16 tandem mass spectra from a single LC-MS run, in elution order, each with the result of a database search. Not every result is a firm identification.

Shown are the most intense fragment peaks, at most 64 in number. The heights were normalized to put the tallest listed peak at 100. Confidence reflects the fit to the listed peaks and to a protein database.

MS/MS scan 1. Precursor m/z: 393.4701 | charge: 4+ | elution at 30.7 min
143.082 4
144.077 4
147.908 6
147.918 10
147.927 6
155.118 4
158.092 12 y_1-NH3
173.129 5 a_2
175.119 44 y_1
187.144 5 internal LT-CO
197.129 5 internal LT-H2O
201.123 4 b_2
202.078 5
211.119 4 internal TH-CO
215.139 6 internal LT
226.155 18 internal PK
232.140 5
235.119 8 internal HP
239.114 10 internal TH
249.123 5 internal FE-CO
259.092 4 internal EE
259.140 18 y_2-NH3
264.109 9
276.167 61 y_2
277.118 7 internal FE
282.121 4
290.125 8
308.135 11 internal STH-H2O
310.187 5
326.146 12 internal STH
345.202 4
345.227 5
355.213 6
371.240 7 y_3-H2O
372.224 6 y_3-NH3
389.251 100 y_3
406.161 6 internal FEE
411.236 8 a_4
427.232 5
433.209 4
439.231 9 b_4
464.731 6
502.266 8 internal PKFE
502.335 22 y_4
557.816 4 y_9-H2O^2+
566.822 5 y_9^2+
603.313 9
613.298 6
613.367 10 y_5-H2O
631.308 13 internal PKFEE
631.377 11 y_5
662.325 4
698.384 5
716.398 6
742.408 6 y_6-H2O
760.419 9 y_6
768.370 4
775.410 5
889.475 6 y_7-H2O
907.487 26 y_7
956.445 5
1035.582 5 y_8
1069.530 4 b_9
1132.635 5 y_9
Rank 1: LSTHPKFEEILTR - 0.99
Monoisotopic mass: 1569.8515 Da
Precursor error: -0.1 ppm
Order not shown by the fragments: L1-S2, T3-H4

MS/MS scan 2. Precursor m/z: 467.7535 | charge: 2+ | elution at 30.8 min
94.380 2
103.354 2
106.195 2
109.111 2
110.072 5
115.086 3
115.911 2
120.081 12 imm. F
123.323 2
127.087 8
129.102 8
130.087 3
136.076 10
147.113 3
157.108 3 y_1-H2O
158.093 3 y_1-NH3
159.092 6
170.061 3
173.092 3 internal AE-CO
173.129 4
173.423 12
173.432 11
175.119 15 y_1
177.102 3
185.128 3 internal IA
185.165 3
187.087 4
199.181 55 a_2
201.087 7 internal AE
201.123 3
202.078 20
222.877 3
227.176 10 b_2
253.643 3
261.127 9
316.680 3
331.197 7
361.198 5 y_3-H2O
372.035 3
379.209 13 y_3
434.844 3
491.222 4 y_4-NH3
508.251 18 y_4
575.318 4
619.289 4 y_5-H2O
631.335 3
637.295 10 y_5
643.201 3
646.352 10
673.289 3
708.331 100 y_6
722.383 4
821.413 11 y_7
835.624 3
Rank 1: IIAEEGFR - 0.99
Monoisotopic mass: 933.4920 Da
Precursor error: +0.5 ppm
Order not shown by the fragments: G6-F7

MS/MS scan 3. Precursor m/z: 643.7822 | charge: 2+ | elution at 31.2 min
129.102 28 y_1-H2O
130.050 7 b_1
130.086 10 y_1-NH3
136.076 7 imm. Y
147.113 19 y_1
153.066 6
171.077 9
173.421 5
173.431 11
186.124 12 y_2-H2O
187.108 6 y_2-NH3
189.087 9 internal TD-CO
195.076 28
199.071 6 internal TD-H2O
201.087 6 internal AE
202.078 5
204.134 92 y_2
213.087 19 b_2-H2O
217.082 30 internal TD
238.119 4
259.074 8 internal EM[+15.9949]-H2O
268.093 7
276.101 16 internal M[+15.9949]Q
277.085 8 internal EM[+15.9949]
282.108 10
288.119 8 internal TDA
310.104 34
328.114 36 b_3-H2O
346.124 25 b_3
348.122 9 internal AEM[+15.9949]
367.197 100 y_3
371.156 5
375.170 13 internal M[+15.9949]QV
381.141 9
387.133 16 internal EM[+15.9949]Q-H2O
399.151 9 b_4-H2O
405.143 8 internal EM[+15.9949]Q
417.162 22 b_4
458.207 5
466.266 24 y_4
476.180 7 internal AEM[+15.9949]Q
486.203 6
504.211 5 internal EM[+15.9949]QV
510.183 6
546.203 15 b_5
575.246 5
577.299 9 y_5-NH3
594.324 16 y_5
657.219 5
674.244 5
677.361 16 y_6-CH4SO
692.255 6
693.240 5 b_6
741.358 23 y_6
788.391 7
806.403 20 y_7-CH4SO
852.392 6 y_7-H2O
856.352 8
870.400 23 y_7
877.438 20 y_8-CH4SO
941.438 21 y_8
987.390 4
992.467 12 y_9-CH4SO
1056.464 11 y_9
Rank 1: [+42.0106]-STDAEM[+15.9949]QVYGK - 0.99
Monoisotopic mass: 1285.5496 Da
Precursor error: +0.2 ppm
Order not shown by the fragments: none

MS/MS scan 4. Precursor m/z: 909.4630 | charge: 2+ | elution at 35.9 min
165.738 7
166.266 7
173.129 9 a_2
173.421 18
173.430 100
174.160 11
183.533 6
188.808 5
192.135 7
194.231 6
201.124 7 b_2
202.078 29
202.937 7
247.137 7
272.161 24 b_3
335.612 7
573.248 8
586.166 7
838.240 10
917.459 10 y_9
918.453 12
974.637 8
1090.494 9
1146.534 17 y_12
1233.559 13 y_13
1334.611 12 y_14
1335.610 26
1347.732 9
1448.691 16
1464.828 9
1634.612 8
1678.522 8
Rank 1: SIAVLTSGGDAQGMNAAVR - 0.90
Monoisotopic mass: 1816.9101 Da
Precursor error: +0.7 ppm
Order not shown by the fragments: S1-I2, V4-L5, G8-D10, A11-R19

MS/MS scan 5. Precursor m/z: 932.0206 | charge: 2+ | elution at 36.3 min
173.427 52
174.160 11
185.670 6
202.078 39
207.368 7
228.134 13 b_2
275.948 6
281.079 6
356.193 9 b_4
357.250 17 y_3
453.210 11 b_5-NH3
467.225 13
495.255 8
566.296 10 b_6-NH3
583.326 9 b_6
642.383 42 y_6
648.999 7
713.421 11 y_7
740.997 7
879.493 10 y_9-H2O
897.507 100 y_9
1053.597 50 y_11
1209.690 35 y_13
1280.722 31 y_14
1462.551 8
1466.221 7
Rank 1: VQAGNLAGVGVPSAPSTPLK - 0.90
Monoisotopic mass: 1862.0262 Da
Precursor error: +0.3 ppm
Order not shown by the fragments: V1-Q2, A3-G4, N5-L6, G8-V9, G10-V11, P12-S13, P15-T17, P18-K20

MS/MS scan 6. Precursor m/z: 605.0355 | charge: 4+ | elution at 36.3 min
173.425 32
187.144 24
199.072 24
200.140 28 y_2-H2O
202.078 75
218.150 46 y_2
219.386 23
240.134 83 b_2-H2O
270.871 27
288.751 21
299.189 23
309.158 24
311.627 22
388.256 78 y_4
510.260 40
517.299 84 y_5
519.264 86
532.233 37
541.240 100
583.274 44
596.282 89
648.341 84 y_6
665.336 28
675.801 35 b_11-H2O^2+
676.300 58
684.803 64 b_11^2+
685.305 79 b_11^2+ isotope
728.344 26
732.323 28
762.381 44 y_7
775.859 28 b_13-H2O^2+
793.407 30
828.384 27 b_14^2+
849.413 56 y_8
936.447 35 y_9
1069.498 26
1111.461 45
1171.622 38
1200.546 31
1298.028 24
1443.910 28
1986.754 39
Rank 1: EKSEYKMEIDDLSSNMEAVAK - 0.90
Monoisotopic mass: 2416.1138 Da
Precursor error: -0.4 ppm
Order not shown by the fragments: E1-D11, A18-V19, A20-K21

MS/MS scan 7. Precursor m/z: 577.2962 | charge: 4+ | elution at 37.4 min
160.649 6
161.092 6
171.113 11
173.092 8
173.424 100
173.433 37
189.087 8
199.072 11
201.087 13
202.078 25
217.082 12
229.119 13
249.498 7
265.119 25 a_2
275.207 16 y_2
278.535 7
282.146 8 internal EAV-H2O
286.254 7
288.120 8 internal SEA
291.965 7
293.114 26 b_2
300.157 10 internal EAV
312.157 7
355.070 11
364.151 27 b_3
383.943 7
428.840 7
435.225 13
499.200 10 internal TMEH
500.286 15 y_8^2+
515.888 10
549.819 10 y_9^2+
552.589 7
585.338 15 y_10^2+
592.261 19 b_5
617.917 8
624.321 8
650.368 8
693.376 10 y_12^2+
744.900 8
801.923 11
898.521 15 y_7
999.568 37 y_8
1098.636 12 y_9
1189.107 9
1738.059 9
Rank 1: YEAVEIDTSEAVTMEHIIKK - 0.90
Monoisotopic mass: 2305.1512 Da
Precursor error: +2.0 ppm
Order not shown by the fragments: Y1-E2, V4-E5, I6-T8, S9-E10, M14-I18

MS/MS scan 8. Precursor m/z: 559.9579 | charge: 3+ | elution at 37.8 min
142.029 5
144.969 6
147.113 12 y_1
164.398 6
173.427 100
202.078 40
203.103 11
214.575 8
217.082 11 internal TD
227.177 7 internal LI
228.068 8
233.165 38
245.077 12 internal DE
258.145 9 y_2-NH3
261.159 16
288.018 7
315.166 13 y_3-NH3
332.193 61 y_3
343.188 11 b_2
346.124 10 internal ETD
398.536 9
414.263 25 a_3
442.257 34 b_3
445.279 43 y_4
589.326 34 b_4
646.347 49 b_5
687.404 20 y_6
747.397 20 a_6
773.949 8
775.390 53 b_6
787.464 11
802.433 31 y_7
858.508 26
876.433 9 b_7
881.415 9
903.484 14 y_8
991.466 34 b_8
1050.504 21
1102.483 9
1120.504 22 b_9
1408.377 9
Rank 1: RWVFGETDELIGQK - 0.99
Monoisotopic mass: 1676.8522 Da
Precursor error: -0.2 ppm
Order not shown by the fragments: R1-W2, G12-Q13

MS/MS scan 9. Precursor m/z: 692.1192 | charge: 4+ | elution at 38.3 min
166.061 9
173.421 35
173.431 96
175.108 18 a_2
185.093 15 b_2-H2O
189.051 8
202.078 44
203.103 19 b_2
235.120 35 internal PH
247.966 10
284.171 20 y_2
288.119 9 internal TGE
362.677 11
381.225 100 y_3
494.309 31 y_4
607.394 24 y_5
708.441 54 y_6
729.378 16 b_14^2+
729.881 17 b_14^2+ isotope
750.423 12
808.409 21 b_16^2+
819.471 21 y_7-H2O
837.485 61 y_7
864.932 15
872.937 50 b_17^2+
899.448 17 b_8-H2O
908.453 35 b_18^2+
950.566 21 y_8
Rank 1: TTEEAKKELEAGGLTGEALETILPHK - 0.90
Monoisotopic mass: 2764.4495 Da
Precursor error: -0.6 ppm
Order not shown by the fragments: E3-L14, T15-G16, H25-K26

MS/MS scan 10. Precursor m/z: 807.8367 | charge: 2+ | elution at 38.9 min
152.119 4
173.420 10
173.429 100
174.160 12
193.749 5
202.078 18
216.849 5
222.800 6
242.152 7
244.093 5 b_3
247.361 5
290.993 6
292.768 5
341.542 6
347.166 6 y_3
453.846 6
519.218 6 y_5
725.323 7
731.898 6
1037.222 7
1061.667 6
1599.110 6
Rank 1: GGEYDLGAAFDGDGDR - 0.60

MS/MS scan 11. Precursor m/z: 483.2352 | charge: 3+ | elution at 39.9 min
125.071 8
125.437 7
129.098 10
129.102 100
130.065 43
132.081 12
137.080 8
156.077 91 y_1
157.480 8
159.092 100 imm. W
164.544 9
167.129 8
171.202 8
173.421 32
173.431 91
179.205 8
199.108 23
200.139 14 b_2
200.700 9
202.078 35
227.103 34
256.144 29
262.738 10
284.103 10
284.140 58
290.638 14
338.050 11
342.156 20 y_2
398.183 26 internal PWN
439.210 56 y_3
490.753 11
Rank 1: AKPEPWNWPWH - 0.90
Monoisotopic mass: 1446.6833 Da
Precursor error: +0.3 ppm
Order not shown by the fragments: A1-K2, P3-W8

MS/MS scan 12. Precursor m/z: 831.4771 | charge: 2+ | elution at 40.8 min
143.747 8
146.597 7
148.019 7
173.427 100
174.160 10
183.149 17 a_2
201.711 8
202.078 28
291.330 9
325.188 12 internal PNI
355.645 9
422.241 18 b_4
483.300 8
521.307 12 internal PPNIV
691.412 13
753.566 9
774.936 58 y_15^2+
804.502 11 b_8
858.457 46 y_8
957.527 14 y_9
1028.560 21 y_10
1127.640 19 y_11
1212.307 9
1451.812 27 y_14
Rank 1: LPPNIVAVPEVTDAVK - 0.90
Monoisotopic mass: 1660.9400 Da
Precursor error: -0.2 ppm
Order not shown by the fragments: P3-N4, P9-K16

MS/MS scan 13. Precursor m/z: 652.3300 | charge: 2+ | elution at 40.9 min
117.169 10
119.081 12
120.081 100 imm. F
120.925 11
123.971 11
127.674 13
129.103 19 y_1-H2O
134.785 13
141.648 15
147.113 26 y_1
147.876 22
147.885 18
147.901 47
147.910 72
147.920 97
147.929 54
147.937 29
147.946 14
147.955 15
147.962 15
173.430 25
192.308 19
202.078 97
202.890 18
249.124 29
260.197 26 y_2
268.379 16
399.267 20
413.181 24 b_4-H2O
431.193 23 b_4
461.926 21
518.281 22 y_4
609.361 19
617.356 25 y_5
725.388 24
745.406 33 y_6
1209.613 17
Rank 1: [-17.0265]-QAFTQQVEELK - 0.99
Monoisotopic mass: 1302.6456 Da
Precursor error: -0.1 ppm
Order not shown by the fragments: Q1-T4

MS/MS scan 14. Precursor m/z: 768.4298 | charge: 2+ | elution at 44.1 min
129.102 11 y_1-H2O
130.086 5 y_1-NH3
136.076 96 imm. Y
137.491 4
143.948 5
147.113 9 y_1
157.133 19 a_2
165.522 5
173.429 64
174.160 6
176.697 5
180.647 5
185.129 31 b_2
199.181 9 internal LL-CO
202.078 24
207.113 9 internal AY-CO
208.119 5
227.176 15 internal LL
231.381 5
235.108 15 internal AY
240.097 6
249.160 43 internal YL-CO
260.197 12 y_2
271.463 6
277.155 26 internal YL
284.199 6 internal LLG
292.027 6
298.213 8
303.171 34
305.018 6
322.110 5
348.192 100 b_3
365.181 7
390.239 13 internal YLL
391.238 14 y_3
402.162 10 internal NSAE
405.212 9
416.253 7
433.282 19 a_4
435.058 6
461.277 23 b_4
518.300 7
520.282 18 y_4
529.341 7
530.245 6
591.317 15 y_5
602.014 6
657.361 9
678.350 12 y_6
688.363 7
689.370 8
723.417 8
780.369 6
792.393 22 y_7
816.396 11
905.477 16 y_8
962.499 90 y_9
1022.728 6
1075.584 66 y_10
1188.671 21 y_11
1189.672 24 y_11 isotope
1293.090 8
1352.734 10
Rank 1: IAYLLGLNSAEMLK - 0.99
Monoisotopic mass: 1534.8429 Da
Precursor error: +1.4 ppm
Order not shown by the fragments: I1-A2

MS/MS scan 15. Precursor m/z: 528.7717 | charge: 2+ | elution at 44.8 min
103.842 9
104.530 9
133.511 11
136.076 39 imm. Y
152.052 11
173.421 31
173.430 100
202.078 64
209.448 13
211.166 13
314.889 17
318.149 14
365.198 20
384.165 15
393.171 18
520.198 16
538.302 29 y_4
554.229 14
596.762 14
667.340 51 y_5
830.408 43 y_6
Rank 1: [+42.0106]-ALYEYVTR - 0.90
Monoisotopic mass: 1055.5288 Da
Precursor error: +0.1 ppm
Order not shown by the fragments: A1-L2, Y5-R8

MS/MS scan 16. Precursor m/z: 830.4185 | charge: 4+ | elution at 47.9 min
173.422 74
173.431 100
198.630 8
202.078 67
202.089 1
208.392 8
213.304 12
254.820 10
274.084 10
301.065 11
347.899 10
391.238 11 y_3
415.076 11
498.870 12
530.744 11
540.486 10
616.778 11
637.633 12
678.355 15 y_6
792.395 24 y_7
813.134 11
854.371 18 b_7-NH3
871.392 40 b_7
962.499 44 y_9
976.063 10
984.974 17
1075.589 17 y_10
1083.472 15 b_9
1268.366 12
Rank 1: QREEQAEPDGTEVADKIAYLLGLNSAEMLK - 0.60

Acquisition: The protease used was trypsin. How were the spectra acquired? On Orbitrap Fusion, using HCD.